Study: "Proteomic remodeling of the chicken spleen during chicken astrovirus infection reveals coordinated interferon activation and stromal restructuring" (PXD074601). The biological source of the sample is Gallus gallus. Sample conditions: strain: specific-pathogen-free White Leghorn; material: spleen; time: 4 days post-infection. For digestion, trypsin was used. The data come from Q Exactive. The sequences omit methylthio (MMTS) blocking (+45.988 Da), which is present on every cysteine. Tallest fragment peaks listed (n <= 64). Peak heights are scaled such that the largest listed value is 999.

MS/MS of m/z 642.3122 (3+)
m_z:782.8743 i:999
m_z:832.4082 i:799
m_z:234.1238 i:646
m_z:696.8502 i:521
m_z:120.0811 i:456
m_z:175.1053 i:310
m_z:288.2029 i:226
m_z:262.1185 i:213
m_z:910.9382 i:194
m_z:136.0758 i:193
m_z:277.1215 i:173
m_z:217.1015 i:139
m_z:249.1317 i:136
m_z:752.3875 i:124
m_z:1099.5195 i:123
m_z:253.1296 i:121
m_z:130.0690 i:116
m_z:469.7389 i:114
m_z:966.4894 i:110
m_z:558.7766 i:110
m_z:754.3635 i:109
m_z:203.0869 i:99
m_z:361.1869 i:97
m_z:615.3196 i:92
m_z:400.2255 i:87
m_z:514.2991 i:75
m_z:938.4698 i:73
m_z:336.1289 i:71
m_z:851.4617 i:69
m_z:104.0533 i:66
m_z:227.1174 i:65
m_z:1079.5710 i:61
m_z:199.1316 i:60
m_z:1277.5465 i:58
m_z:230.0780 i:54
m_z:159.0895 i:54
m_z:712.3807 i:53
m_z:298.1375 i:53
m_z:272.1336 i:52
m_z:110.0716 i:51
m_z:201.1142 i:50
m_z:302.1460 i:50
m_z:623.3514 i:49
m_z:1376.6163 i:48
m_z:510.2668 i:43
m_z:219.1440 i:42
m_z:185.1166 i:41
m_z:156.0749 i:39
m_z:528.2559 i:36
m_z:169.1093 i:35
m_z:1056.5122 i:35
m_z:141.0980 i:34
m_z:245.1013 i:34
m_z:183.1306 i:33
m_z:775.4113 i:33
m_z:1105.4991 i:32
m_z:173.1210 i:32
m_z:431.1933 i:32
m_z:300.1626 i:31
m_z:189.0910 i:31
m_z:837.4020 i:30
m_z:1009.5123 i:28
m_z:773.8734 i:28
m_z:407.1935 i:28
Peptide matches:
1. NFVGDYLGMEERPELR (very high, 99%)
Molecular formula: C84H129N23O27S; Calculated monoisotopic mass: 1923.9149 Da; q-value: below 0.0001
Peaks accounted for:
104.05: imm M
120.08: imm F
136.08: imm Y
234.12: a2
262.12: b2
288.20: y2
361.19: b3
400.23: y6 2+
514.30: y4
558.78: y9 2+
615.32: y10 2+
696.85: y11 2+
754.36: y12 2+
773.87: y13-H2O 2+
782.87: y13 2+
832.41: y14 2+
1099.52: y9-NH3
Likely also present: MALDVEIATYR [z=2] - b2 203.09, b4 431.19, y4 510.27, y5 623.35, y7 851.46, y8 966.49, y9 1079.57